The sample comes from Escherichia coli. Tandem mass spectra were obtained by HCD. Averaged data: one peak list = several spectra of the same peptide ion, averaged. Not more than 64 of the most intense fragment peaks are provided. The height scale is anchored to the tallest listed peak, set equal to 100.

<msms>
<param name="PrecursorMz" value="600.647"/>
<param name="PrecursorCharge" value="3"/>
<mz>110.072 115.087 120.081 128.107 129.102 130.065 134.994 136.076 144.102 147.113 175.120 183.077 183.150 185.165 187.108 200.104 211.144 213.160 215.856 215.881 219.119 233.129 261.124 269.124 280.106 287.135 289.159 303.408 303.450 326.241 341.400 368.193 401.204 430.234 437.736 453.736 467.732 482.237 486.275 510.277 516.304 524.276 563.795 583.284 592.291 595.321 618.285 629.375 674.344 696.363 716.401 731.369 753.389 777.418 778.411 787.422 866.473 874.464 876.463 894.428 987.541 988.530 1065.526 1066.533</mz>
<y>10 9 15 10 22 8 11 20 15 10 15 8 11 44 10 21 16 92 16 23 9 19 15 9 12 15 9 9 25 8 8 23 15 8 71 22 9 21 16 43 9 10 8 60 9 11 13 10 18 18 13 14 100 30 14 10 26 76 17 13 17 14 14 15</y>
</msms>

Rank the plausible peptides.
Q[-17.0265]RFKMPYIGLTGSYR (prob. 0.99)

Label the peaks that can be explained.
175.120 [y1 +R], 482.237 [y4 +GSY], 583.284 [y5 +T], 696.363 [y6 +L], 753.389 [y7 +G], 866.473 [y8 +I], 563.795 [y10²⁺ +PY], 674.344 [b5], 467.732 [b7²⁺ +PY], 524.276 [b8²⁺ +I], 368.193 [y7-H2O²⁺], 120.081 [Imm-F], 136.076 [Imm-Y]

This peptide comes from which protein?
Protease 7 (ompT, P09169), residues 194 to 208.

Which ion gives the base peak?
m/z 753.389 is assigned as y7, that is, the last 7 residues (GLTGSYR), charge 1+.